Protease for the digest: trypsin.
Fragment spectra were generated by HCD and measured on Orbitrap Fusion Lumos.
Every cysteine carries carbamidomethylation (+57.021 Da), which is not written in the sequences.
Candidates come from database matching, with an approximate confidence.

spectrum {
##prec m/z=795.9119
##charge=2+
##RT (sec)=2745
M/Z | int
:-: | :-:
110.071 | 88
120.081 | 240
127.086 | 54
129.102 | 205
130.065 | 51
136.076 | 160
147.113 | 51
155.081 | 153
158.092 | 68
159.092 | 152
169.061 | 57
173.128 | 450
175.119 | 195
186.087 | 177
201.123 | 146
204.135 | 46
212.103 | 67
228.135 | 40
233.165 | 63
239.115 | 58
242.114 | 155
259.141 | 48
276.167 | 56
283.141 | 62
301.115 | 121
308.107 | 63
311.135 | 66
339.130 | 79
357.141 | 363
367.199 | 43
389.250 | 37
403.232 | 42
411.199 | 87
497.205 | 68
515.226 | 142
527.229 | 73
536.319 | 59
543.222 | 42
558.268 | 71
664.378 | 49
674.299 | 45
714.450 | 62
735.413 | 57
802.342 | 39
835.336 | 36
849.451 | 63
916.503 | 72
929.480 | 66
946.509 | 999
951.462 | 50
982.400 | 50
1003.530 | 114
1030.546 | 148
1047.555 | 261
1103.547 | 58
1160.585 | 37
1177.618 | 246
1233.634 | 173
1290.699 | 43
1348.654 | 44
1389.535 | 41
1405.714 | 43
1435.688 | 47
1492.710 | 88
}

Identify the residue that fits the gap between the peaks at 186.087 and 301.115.
The observed gap, 115.028, agrees with the residue mass of aspartate (D), 115.027.

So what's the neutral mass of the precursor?
1589.809 Da, which is the difference m/z − 1.00728 multiplied by 2.

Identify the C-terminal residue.
Residue: arginine (R).

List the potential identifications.
NADIFNSDVVIVER (0.99)

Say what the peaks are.
imm. F = 120.081; a(2) = 158.092; b(2)-NH3 = 169.061; y(1) = 175.119; b(2) = 186.087; b(3) = 301.115; y(3) = 403.232; y(6) = 714.450; y(8) = 916.503; y(9) = 1030.546; y(10)-NH3 = 1160.585; y(10) = 1177.618; y(11) = 1290.699; y(12) = 1405.714

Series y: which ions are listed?
y1, y3, y6, y8, y9, y10, y11 and y12.

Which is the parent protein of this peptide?
Chromatin assembly factor 1 subunit A (CHAF1A, Q13111), residues 529 to 542.